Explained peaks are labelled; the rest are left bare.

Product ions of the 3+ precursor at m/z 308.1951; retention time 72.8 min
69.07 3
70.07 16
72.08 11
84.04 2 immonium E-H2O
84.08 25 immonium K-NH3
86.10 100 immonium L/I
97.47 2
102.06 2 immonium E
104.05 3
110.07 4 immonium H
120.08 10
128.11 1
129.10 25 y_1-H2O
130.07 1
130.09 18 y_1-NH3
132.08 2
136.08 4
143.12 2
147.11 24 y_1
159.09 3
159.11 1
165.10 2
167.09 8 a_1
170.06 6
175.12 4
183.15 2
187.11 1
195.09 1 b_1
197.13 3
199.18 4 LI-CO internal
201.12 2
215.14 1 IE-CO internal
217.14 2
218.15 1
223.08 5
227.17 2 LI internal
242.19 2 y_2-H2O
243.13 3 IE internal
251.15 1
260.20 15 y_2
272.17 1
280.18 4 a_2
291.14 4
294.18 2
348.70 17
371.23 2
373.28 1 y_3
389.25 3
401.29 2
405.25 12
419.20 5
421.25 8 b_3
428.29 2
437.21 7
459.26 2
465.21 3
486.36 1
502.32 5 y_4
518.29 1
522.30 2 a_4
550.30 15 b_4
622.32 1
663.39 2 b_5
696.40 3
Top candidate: [+57.0215]-HLIELLK 0.60 / H[+57.0215]LIELLK 0.10
Positional isomers that this scan does not fully resolve.
Neutral mass: 921.563 Da

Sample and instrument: Organism(s): Mus musculus. The sample: genotype: wild type. Protease for the digest: trypsin. Fragmentation was carried out by HCD, with Q Exactive Plus as the instrument.